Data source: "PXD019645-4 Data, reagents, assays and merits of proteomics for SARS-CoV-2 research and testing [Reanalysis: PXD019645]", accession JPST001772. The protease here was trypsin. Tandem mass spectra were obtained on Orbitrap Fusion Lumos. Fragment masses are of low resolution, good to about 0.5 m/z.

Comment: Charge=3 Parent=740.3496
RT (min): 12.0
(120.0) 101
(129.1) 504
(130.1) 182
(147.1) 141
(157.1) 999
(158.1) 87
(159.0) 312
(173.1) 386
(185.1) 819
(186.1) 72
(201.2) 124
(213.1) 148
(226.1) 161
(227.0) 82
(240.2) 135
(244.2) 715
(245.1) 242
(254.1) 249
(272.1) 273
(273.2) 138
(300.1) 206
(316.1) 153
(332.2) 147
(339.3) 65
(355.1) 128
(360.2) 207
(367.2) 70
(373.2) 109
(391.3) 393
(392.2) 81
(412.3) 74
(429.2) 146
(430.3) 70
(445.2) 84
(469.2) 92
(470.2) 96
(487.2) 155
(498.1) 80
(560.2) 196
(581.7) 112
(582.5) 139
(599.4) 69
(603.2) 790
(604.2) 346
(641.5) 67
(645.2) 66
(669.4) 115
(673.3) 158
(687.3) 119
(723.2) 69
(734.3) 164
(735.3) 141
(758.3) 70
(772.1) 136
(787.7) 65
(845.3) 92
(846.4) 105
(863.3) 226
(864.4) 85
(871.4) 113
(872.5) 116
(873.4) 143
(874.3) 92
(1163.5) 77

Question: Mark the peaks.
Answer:
y1: 147.1
y2: 244.2
y3: 391.3
y5: 603.2
y6: 734.3
y7: 863.3
y10++: 581.7
b2: 185.1
b3: 272.1
b8: 871.4
y1-H2O: 129.1
y2-H2O: 226.1
y3-H2O: 373.2
y7-H2O: 845.3
y7-NH3: 846.4
b4-H2O: 367.2
a2: 157.1
b3-H2O or y4++: 254.1
Imm-F: 120.0
Imm-W: 159.0
y3 iso1: 392.2
y5 iso1: 604.2
y7 iso1: 864.4

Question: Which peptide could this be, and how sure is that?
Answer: LASIDEKNWPSDEMPDFPK
Estimated confidence: 0.99

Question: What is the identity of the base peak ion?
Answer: Identity of m/z 157.1: a2 - the first 2 residues (LA), charge 1+, minus CO.

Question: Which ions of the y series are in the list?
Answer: y1, y2, y3, y5, y6, y7 and y10.